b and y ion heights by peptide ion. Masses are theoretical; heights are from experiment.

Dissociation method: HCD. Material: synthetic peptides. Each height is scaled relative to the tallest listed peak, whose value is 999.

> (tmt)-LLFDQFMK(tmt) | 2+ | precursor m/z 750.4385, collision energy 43
343.254 999 b1
376.276 450 y1
456.338 490 b2
507.316 270 y2
603.407 120 b3
654.385 170 y3
718.434 500 b4
782.443 170 y4
846.492 180 b5
897.470 80 y5
993.561 80 b6
1044.539 80 y6
1124.601 20 b7
1157.623 70 y7

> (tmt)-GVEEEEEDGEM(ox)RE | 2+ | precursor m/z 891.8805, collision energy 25
386.260 111 b2
451.197 222 y3
515.303 111 b3
637.261 833 y5
644.345 111 b4
752.288 111 y6
773.388 111 b5
818.354 166 b12^2
881.331 111 y7
902.430 166 b6
1010.373 55 y8
1031.473 166 b7
1139.416 55 y9
1146.500 999 b8
1268.458 111 y10
1332.564 278 b10

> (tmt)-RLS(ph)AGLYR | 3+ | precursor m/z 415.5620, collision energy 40
175.119 729 y1
193.639 999 b1^2
226.137 40 y3^2
250.181 70 b2^2
333.681 20 b3^2
338.182 519 y2
386.271 100 b1
397.710 90 b5^2
451.266 180 y3
454.252 10 b6^2
499.355 20 b2
508.288 569 y4
579.325 180 y5
666.354 40 b3

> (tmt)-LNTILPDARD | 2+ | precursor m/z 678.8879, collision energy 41
290.146 30 y2
343.254 140 b1
361.183 999 y3
457.297 160 b2
558.345 420 b3
573.263 80 y5
612.369 20 b9^2
671.429 390 b4
686.347 50 y6
784.513 220 b5
799.431 40 y7
900.479 40 y8
996.593 130 b7
1014.521 80 y9
1067.630 20 b8

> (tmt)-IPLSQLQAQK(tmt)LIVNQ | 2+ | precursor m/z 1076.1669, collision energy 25
261.119 50 y2
343.254 999 b1
360.188 40 y3
473.272 30 y4
553.391 80 b3
586.356 40 y5
640.423 50 b4
768.482 60 b5
783.493 100 b10^2
840.035 350 b11^2
881.566 80 b6
896.577 849 b12^2
905.043 490 y14^2
943.614 80 y6
946.111 879 b13^2
1003.132 509 b14^2
1009.624 70 b7
1071.672 60 y7
1080.661 50 b8
1142.709 60 y8
1208.720 20 b9
1270.768 60 y9
1383.852 30 y10
1511.911 20 y11
1598.943 20 y12
1809.080 130 y14